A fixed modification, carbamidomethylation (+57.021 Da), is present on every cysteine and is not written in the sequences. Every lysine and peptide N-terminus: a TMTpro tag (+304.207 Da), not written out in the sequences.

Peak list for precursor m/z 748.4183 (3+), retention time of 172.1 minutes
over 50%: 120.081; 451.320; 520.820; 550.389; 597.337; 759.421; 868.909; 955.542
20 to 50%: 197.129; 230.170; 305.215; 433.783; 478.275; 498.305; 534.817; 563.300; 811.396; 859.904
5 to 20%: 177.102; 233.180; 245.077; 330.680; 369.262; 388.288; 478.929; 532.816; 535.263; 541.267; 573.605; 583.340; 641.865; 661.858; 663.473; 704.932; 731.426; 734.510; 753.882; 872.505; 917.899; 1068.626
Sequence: EEPVLT[+79.9663]LVDEAIVK (confident, 99%)
Modified residues: phosphorylation on T6; Formula: C86[13C]14H170N17[15N]4O33P; Error: -1.2 ppm; Cleavages seen: 7 of 13; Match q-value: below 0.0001; Source protein: Protein kinase C epsilon type (PRKCE, Q02156); Protein positions: 705-718
Identified fragments: 305.215 [tag ion] | 451.320 [y1] | 550.389 [y2] | 563.300 [b2] | 663.473 [y3] | 731.426 [a4] | 734.510 [y4] | 759.421 [b4] | 872.505 [b5] | 955.542 [b6-H3PO4] | 1068.626 [b7-H3PO4]

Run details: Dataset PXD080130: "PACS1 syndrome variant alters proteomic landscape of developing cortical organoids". Taxon: Homo sapiens. Recorded for this sample: material: cortical organoids. Protease used: trypsin. Spectra from Orbitrap Fusion Lumos, fragmentation method HCD.